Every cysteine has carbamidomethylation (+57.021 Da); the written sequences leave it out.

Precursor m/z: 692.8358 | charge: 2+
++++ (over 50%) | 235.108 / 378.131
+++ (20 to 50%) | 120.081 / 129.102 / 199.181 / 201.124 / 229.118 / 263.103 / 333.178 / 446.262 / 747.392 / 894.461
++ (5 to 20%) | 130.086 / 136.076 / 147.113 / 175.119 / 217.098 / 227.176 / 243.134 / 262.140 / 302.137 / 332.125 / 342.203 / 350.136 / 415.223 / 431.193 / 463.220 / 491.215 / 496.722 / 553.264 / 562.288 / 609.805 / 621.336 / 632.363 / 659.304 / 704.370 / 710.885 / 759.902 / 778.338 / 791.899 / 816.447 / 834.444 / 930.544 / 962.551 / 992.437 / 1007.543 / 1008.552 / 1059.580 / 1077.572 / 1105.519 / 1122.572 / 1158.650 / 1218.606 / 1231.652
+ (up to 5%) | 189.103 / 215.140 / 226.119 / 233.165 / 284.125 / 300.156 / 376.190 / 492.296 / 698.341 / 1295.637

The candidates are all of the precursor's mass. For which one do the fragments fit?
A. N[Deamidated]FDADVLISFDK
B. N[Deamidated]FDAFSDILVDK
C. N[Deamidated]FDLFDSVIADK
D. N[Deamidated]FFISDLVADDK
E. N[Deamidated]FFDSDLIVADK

C, namely N[Deamidated]FDLFDSVIADK. Matching the b and y ions to the spectrum gives 6 for A, 6 for B, 12 for C, 4 for D and 5 for E.

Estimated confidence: near certain, 99%
Fragment matches: 120.08: imm. F, 129.10: y1-H2O+, 130.09: y1-NH3+, 147.11: y1+, 201.12: internal DL-CO, 229.12: internal DL, 235.11: a2+, 262.14: y2+, 263.10: b2+, 284.13: internal DSV-H2O, 300.16: internal IAD, 302.14: internal DSV, 333.18: y3+, 350.14: a3+, 376.19: internal FDL, 378.13: b3+, 415.22: internal DSVI, 446.26: y4+, 463.22: a4+, 491.22: b4+, 632.36: y6+, 747.39: y7+, 894.46: y8+, 1007.54: y9+, 1008.55: y9+ 13C, 1105.52: b10-H2O+, 1122.57: y10+